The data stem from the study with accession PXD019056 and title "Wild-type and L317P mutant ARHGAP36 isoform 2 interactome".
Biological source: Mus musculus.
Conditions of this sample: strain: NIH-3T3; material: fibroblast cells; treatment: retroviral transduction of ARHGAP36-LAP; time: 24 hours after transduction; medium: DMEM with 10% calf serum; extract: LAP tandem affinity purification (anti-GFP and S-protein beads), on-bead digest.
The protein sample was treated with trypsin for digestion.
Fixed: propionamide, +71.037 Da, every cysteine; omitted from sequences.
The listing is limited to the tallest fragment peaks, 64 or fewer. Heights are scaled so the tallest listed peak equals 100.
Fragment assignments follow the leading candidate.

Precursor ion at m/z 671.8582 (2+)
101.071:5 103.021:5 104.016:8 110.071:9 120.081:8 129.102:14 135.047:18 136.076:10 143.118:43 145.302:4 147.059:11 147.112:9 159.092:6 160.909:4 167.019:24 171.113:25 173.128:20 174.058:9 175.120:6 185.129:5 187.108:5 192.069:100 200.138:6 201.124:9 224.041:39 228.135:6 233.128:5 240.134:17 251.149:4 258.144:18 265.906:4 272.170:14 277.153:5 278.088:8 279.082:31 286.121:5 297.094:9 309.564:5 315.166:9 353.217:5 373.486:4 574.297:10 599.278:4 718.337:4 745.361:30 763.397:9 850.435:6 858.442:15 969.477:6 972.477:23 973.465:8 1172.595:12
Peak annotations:
y1 147.112
y5 574.297
y7 745.361
y8 858.442
y9 972.477
y11 1172.595
b2 171.113
b3 258.144
y1-H2O 129.102
b3-H2O 240.134
b4-H2O 353.217
a2 143.118
int(SLN) 315.166
Imm-W 159.092
Call: AVSLNLGNGPSWK, almost certain, 99%
Calculated mass: 1341.7041 Da
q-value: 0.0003
Species: Mus musculus
Stretches of unproven order: A1-V2, G7-N8, G9-W12